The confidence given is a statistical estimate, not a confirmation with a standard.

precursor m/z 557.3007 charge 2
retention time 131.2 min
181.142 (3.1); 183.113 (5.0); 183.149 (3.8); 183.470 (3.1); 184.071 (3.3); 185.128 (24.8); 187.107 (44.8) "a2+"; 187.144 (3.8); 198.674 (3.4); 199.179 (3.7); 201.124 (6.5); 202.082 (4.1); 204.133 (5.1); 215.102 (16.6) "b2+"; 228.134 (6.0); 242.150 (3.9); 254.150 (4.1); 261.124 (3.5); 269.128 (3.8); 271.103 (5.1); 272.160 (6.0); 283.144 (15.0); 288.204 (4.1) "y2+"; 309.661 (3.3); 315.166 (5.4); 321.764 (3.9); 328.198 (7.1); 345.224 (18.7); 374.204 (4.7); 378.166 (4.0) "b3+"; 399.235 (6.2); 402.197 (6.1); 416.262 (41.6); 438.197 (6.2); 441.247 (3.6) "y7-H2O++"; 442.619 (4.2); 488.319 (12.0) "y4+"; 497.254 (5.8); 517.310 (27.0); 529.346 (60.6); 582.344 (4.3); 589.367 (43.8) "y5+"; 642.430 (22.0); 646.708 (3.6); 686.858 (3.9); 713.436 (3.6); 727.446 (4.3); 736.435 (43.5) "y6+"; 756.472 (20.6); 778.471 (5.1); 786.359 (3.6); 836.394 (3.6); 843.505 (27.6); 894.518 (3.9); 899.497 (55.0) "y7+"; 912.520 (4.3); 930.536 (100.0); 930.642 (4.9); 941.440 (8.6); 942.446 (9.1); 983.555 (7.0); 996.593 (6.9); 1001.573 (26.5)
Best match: DVYFTSIIR (almost certain, 99%)
Elemental formula: C52H80N12O15; Theoretical neutral mass: 1112.5866 Da; Share of listed intensity explained: 28%; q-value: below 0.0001; Organism: Chlorobaculum tepidum; Order not shown by the fragments: D1-V2, S6-I7, I8-R9
Probable co-eluting peptide: LM(ox)VHISEDPLTAVAR (3+, m/z 556.63): b2+ 261.124, y3+ 345.224, y4+ 416.262, b4+ 497.254, y5+ 517.310, y7+ 727.446, b8+ 941.440

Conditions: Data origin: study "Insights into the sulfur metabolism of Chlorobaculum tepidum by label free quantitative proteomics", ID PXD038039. Sample from Chlorobaculum tepidum TLS. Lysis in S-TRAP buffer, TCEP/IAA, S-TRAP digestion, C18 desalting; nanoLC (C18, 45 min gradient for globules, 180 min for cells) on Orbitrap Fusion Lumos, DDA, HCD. Sample details: material: whole cell lysate; time: 40 hours post incubation. For digestion, trypsin was used. Fragmentation was carried out by HCD.